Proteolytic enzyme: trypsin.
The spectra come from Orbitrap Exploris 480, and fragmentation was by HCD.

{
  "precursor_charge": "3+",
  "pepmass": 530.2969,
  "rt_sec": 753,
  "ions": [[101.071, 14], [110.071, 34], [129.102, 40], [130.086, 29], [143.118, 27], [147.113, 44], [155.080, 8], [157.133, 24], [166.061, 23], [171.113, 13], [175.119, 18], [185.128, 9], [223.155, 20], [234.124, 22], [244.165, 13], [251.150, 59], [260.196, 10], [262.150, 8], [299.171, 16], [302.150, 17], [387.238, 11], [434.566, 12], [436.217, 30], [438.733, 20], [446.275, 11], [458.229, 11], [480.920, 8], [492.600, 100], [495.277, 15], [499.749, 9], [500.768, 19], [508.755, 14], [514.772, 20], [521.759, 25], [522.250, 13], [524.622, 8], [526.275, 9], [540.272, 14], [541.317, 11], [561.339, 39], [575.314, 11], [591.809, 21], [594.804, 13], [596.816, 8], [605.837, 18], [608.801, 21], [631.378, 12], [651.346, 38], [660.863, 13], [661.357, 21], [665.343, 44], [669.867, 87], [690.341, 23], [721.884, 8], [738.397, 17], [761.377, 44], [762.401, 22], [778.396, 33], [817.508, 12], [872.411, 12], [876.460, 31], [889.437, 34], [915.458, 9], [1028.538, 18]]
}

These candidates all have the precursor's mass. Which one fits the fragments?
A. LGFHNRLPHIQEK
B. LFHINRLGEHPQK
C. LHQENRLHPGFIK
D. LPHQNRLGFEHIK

Selected: C, LHQENRLHPGFIK. b and y ions matched to peaks: 4 for A, 3 for B, 14 for C and 6 for D.

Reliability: confident
Peak labels: 492.60 y12+++; 669.87 y11++; 251.15 b2; 147.11 y1; 665.34 b11++; 129.10 y1-H2O; 561.34 y5; 110.07 H immonium; 778.40 b6; 130.09 y1-NH3; 591.81 b10++; 661.36 y11-NH3++; 514.77 b8++; 223.16 a2; 605.84 y10++; 1028.54 b8; 302.15 PGF internal; 738.40 y12++; 101.07 Q immonium; 660.86 y11-H2O++; 541.32 y9++; 260.20 y2; 524.62 p-NH3+++; 721.88 b12++; 155.08 PG internal
Looks chimeric with: AVQADEALSR/2 at m/z 530.27, with 171.11 b2; 175.12 y1; 262.15 y2; 299.17 b3; 446.28 y4; 575.31 y5; 690.34 y6; 761.38 y7; 889.44 y8